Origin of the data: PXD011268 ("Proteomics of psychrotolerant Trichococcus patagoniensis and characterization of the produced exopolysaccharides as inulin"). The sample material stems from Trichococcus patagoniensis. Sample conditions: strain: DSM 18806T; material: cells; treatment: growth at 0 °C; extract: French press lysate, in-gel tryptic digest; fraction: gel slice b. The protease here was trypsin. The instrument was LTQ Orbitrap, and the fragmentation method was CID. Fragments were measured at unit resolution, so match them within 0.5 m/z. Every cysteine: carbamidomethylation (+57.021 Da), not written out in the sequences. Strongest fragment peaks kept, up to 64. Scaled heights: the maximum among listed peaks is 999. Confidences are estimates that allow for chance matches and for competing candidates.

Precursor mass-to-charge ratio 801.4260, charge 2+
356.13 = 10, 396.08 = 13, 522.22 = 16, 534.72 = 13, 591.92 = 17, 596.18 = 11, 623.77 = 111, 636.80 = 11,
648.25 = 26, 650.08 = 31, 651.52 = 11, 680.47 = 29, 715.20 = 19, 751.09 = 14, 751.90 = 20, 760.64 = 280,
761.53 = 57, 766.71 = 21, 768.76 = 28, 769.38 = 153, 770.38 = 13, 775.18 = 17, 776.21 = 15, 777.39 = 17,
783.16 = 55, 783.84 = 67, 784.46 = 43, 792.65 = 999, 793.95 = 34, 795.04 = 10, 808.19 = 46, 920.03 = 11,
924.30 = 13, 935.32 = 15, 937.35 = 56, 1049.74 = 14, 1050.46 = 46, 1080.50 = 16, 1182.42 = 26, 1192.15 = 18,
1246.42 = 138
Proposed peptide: QNLPVLEGTKEM[Oxidation]AR
Confidence: confident, 99%
Also possible: n/a
Modified residues: oxidation on M12
Mass error: +8.2 ppm
Intensity explained: 58%
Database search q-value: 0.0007
Source protein: Transketolase (C8U37_12017, A0A2T5ID67)
Protein's organism: Trichococcus patagoniensis
Observed mass: 1600.837 Da
Identified fragments: 623.77: y11++; 648.25: b6-NH3; 650.08: y5; 680.47: y12++; 792.65: prec-H2O++; 808.19: y7; 937.35: y8; 1050.46: y9; 1246.42: y11